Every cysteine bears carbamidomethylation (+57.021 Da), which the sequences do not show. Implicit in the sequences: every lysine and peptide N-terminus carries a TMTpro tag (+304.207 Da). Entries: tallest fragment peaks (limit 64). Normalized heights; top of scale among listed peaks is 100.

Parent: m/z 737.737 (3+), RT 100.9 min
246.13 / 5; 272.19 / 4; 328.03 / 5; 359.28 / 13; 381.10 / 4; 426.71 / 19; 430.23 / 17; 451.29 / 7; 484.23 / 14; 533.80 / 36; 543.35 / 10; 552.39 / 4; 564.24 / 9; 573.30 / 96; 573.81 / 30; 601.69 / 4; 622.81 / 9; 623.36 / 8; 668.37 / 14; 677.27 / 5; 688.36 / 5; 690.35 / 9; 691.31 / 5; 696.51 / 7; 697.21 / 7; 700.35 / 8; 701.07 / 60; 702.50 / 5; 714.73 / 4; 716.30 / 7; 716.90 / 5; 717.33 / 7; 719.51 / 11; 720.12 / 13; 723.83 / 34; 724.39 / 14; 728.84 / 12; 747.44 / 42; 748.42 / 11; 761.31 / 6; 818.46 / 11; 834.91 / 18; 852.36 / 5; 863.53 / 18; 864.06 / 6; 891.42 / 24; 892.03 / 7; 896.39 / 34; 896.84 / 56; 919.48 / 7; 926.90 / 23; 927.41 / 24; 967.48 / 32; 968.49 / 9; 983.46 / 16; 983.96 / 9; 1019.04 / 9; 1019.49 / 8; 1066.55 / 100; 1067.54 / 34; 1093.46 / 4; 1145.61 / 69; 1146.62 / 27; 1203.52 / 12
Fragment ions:
mz,ion
246.13,y2 +AR
359.28,y3 +L
430.23,y4 +A
543.35,y5 +L
272.19,y5^2
690.35,y6 +F
747.44,y7 +G
818.46,y8 +A
919.48,y9 +T
1145.61,y11 +PE
573.30,y11^2
622.81,y12^2 +V
668.37,b3 +TFD
852.36,b5 +AI
426.71,b5^2
967.48,b6 +D
484.23,b6^2
1066.55,b7 +V
533.80,b7^2
761.31,b12^2
834.91,b13^2 +F
891.42,b14^2 +L
927.41,b15^2 +A
983.46,b16^2 +L
1019.04,b17^2 +A
451.29,y9-18^2
688.36,b10-18^2
723.83,b11-18^2
691.31,y6 iso1
748.42,y7 iso1
968.49,b6 iso1
1067.54,b7 iso1
1146.62,y11 iso1
Proposed sequence: TFDAIDVPETAGFLALAR, very strong, 99%
Modified residues: only the fixed ones
Monoisotopic mass: 2210.1908 Da
Explained intensity: 65%
Backbone bonds with an ion: 13 of 17
From protein: DNA primase/polymerase bifunctional N-terminal domain-containing protein (KY5_3560, A0A291QAJ0)
Protein's organism: Streptomyces formicae
Observed mass: 2210.189 Da

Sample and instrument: Organism of origin: Streptomyces formicae. Experimental condition: material: whole-cell biomass; medium: SFM agar; time: 5 days growth. The proteins had been digested by trypsin. The instrument was Orbitrap Eclipse, and the fragmentation method was CID. Fragments were measured at unit resolution, so match them within 0.5 m/z.